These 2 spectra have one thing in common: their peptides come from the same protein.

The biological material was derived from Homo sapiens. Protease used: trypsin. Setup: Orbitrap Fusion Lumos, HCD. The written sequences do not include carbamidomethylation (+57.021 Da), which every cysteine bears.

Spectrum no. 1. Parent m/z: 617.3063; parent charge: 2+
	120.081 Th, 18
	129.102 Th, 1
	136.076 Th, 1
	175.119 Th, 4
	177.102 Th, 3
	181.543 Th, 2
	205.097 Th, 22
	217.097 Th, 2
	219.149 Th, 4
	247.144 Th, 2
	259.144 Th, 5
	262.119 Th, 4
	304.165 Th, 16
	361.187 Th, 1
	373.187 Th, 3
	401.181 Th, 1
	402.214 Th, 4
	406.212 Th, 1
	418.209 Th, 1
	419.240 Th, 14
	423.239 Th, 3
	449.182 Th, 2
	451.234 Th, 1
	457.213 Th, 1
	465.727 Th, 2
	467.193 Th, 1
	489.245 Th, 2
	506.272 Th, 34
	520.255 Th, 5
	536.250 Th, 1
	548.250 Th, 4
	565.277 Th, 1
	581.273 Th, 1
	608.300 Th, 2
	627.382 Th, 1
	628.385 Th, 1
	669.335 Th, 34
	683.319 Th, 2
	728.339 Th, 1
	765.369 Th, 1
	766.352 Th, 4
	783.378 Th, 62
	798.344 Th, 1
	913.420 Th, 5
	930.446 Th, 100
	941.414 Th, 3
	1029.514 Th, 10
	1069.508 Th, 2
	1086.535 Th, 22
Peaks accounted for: y7 (930.446); y6 (783.378); y4 (506.272); y5 (669.335); b2 (205.097); y9 (1086.535); imm. F (120.081); b3 (304.165); y3 (419.240); y8 (1029.514); y7-NH3 (913.420); int(VF-CO) (219.149); b5-NH3 (548.250); int(FN) (262.119); y3-NH3 (402.214); y6-NH3 (766.352); y1 (175.119); a4 (423.239); a2 (177.102); precursor-H2O++ (608.300); y7++ (465.727); y9-NH3 (1069.508); int(VF) (247.144); y4-NH3 (489.245); int(GVFN) (418.209); b5 (565.277); b6 (728.339); b4 (451.234); b7-NH3 (798.344); imm. Y (136.076); int(VFN) (361.187); y7-NH3++ (457.213); y6-H2O (765.369)
Candidate: FGVFNYSPFR (0.99)

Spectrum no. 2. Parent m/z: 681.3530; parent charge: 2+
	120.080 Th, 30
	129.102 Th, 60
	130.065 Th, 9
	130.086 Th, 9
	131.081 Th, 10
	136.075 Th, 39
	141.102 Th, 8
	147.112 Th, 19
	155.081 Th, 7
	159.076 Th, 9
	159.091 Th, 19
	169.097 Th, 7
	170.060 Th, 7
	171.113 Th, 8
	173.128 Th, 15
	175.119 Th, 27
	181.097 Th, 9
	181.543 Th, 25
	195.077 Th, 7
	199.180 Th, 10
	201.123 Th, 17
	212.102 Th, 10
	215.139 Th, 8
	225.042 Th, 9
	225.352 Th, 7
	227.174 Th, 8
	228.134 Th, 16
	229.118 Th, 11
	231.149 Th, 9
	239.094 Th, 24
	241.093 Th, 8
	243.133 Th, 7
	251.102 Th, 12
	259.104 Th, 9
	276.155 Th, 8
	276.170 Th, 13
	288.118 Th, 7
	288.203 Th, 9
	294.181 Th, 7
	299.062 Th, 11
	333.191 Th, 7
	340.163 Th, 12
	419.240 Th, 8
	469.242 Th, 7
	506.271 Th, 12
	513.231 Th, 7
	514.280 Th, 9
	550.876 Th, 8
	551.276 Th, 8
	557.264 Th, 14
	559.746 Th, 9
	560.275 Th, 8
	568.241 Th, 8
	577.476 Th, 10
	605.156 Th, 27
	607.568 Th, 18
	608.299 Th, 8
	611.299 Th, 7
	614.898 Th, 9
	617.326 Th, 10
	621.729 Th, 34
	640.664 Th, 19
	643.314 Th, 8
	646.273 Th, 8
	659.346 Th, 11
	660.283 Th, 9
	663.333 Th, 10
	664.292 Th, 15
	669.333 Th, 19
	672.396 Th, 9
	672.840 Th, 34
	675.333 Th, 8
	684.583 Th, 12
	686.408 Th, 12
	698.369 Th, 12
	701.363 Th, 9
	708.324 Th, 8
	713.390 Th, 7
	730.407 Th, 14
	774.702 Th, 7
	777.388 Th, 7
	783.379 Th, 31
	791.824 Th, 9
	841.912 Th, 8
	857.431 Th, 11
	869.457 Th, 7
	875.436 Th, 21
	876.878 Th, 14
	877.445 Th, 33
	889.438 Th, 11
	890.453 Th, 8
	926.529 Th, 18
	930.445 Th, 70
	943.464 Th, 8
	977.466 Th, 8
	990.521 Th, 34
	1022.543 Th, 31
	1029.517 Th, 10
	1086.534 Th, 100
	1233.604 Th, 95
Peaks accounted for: y9 (1086.534); y10 (1233.604); y7 (930.445); imm. Y (136.075); precursor-NH3++ (672.840); y6 (783.379); imm. F (120.080); y1 (175.119); y5 (669.333); b2 (276.170); y4 (506.271); y8 (1029.517); b8 (943.464); y3 (419.240); y10-H2O++ (608.299); b3 (333.191)
Candidate: KFGVFNYSPFR (0.99)

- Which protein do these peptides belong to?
  MYND-type zinc finger-containing chromatin reader ZMYND8 (ZMYND8, Q9ULU4).

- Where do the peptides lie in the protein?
  KFGVFNYSPFR (356-366), FGVFNYSPFR (357-366).

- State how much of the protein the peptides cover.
  They cover 1% of the protein, 11 of its 1186 residues.